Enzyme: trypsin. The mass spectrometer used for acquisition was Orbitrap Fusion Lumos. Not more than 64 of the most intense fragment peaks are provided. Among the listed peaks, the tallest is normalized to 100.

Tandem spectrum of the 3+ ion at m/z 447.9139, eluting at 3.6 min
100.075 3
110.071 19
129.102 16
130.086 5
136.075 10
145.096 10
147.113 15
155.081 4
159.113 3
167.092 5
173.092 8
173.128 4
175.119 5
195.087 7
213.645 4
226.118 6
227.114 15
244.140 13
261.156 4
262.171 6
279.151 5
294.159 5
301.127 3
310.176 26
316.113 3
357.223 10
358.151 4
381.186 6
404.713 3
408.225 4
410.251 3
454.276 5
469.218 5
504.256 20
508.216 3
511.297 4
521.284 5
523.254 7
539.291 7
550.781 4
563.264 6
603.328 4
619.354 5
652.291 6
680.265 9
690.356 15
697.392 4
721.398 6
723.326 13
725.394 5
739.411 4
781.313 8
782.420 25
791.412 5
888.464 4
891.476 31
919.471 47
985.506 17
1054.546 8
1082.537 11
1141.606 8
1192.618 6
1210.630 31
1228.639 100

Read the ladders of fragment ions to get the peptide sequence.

Since the precursor at m/z 447.9139 has charge 3+, its neutral mass is 1340.720 Da.

y series, read from the C-terminus, beginning at water plus a proton (19.018):
y1 147.113: +128.095 = K
y2 310.176: +163.063 = Y
y4 504.256: +194.080 = tentatively G + H, order unknown
y5 603.328: +99.072 = V
y6 690.356: +87.028 = S
y7 791.412: +101.056 = T
y8 888.464: +97.052 = P
y9 985.506: +97.042 = P
y10 1141.606: +156.100 = R
y11 1228.639: +87.033 = S
What is left from the last y ion to MH+: 113.09 = L/I

b series (read from the N-terminus; start 1.007, a proton):
b(n) 357.223: +356.216 = a gap, not read here
b(n) 454.276: +97.053 = P
b(n) 739.411: +285.135 = tentatively E + R, or V + W, order unknown

The steps fix LSRPPTSV{194.080}YK, where a mass stands for residues that they leave open. L = Leu or Ile.

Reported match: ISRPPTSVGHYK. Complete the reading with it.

194.080 Da is GH, whose residues add up to 194.080.
Peptide mass: 1340.720 Da (calculated).

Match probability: 0.99
Identified fragments: 1228.639 y11 | 1210.630 y11-H2O | 310.176 y2 | 504.256 y4 | 110.071 immonium H | 985.506 y9 | 129.102 y1-H2O | 690.356 y6 | 147.113 y1 | 244.140 SR internal | 136.075 immonium Y | 357.223 b3 | 1141.606 y10 | 195.087 GH internal | 381.186 SVGH internal | 721.398 b7-H2O | 791.412 y7 | 167.092 GH-CO internal | 130.086 y1-NH3 | 454.276 b4 | 358.151 GHY internal | 739.411 b7 | 603.328 y5 | 888.464 y8 | 173.128 a2 | 301.127 HY internal